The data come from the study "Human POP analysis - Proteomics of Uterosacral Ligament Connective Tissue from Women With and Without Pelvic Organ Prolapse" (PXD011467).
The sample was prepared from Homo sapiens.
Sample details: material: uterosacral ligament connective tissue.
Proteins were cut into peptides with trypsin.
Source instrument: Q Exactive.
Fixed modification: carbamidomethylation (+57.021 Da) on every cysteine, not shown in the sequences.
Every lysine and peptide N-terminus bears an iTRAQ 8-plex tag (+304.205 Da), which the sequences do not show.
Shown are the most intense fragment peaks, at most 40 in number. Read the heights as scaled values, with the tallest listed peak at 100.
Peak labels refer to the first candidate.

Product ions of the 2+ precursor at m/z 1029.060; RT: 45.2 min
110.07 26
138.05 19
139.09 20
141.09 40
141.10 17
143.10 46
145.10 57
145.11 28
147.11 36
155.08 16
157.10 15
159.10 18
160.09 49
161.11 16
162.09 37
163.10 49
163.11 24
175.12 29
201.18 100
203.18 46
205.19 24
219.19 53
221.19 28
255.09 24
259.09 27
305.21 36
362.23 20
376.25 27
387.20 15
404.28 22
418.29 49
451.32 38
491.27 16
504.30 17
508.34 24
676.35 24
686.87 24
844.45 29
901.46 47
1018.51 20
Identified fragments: [(451.32, "y1 +K"), (376.25, "b1 +A"), (504.30, "b2 +Q"), (1018.51, "b6")]
Proposed peptide: AQQEQELAADAFK, probability 65%